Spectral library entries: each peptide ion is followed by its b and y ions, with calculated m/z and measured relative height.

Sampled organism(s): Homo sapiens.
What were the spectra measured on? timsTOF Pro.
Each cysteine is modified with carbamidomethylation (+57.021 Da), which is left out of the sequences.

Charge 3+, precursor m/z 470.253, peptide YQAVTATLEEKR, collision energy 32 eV
432.257	44	y3
561.299	51	y4
563.282	56	b5
674.383	100	y5
775.431	46	y6
846.468	29	y7
947.516	46	y8

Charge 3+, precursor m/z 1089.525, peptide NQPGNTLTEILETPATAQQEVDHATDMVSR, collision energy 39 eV
694.317	53	y12^2
708.334	100	y6
779.372	26	y7
826.405	43	b8
955.448	25	b9
1043.479	50	y19^2
1328.150	50	y24^2

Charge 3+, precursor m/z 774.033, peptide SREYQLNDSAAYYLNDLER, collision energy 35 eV
461.735	72	y7^2
532.273	76	y4
536.246	47	b4
547.249	96	b9^2
578.785	71	y9^2
614.304	100	y10^2
618.286	55	b11^2
646.315	42	y5
664.305	59	b5
759.400	18	y6
777.389	43	b6
781.350	64	b13^2
891.432	26	b7
922.463	56	y7
1006.459	53	b8
1085.526	55	y8
1156.563	42	y9
1164.528	86	b10
1235.565	36	b11
1398.628	47	b12

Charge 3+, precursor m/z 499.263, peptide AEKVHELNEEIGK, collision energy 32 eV
347.680	68	b6^2
428.250	62	b4
565.309	39	b5
575.304	48	y5
584.304	100	y10^2
648.351	62	y11^2
689.346	42	y6
694.352	26	b6
802.430	23	y7
807.436	35	b7
921.479	42	b8
931.473	59	y8
1068.532	25	y9
1179.564	18	b10